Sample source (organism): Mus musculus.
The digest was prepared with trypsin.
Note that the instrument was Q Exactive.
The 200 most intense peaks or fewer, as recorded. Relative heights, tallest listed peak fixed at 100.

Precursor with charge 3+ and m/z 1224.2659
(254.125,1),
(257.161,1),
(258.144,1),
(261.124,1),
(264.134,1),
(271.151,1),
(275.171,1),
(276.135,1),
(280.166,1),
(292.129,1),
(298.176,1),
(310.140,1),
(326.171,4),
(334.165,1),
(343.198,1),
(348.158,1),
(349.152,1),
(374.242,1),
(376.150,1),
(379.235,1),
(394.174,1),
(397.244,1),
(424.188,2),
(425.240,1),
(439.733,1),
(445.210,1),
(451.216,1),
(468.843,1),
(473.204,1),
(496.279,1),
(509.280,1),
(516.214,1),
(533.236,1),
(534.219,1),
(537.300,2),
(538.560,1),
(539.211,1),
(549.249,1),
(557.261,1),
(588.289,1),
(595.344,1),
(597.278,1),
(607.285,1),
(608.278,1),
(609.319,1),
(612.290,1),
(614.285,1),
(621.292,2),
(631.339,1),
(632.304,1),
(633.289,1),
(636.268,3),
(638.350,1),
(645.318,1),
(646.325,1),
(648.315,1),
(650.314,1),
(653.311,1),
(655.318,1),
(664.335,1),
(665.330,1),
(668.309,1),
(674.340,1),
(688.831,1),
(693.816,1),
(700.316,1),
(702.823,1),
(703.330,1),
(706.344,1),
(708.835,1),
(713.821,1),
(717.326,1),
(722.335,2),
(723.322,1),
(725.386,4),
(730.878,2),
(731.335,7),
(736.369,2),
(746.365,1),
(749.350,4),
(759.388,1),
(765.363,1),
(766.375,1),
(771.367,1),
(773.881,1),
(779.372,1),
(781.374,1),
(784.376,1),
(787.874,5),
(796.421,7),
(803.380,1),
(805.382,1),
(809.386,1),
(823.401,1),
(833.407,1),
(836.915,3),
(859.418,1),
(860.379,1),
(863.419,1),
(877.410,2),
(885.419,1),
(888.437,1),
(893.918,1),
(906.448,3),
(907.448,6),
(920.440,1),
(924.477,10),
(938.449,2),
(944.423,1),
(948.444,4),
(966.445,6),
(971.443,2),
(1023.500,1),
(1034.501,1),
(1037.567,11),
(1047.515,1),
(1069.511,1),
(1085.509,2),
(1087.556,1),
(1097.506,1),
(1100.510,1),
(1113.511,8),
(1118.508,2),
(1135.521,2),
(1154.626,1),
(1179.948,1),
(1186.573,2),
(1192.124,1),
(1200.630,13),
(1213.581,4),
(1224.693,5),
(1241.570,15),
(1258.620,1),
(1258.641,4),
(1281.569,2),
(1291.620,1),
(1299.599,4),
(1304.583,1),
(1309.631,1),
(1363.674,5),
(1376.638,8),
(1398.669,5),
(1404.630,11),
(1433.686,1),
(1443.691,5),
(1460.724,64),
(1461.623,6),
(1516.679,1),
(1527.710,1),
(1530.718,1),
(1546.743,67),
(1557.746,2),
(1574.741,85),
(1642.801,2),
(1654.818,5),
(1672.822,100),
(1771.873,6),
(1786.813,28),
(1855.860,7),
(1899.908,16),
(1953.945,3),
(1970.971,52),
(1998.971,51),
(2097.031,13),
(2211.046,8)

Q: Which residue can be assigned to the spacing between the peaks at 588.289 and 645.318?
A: The separation is 57.029, consistent with glycine (G) at residue mass 57.021.

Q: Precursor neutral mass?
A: 3669.776 Da, obtained as 3 × (m/z − 1.00728).

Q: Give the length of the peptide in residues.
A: Its length is 32 residues.

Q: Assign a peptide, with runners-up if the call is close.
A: {"NRPGYGTGYFQYGLPDLVPDPYYIQASTYVQK": "99%"}

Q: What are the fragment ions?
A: y(2) +QK at 275.171 | y(3) +V at 374.242 | y(4) +Y at 537.300 | y(5) +T at 638.350 | y(6) +S at 725.386 | y(7) +A at 796.421 | y(8) +Q at 924.477 | y(9) +I at 1037.567 | y(10) +Y at 1200.630 | y(11) +Y at 1363.674 | y(12) +P at 1460.724 | y(12)(2+) at 730.878 | y(14) +PD at 1672.822 | y(14)(2+) at 836.915 | y(15) +V at 1771.873 | y(18) +PDL at 2097.031 | b(2) +NR at 271.151 | b(5) +PGY at 588.289 | b(6) +G at 645.318 | b(7) +T at 746.365 | b(8) +G at 803.380 | b(9) +Y at 966.445 | b(10) +F at 1113.511 | b(10)(2+) at 557.261 | b(11) +Q at 1241.570 | b(11)(2+) at 621.292 | b(12) +Y at 1404.630 | b(12)(2+) at 702.823 | b(13)(2+) +G at 731.335 | b(14) +L at 1574.741 | b(14)(2+) at 787.874 | b(16) +PD at 1786.813 | b(16)(2+) at 893.918 | b(17) +L at 1899.908 | b(18) +V at 1998.971 | b(20) +PD at 2211.046 | y(2)-H2O at 257.161 | y(2)-NH3 at 258.144 | y(8)-NH3 at 907.448 | y(13)-H2O at 1557.746 | y(14)-H2O at 1654.818 | b(2)-NH3 at 254.125 | b(9)-H2O at 948.444 | b(11)-H2O(2+) at 612.290 | b(12)-H2O(2+) at 693.816 | b(13)-H2O(2+) at 722.335 | b(14)-NH3(2+) at 779.372 | b(20)-NH3(2+) at 1097.506 | a(9) at 938.449 | a(11) at 1213.581 | a(12) at 1376.638 | a(14) at 1546.743 | a(18) at 1970.971 | PY internal at 261.124 | QY-CO internal at 264.134 | FQ internal at 276.135 | QY internal at 292.129 | PDP internal at 310.140 | LPD internal at 326.171 | QYG internal at 349.152 | DPY internal at 376.150 | PYY internal at 424.188 | PDLV internal at 425.240 | STYV internal at 451.216 | PDPY internal at 473.204 | PGYGTG internal at 533.236 | DPYY internal at 539.211 | PDPYY internal at 636.268 | PYYIQ internal at 665.330 | PYYIQA internal at 736.369 | PDPYYI internal at 749.350 | b(6) M+1 at 646.325

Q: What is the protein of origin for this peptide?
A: Protein-lysine 6-oxidase (Lox, P28301), residues 193 to 224.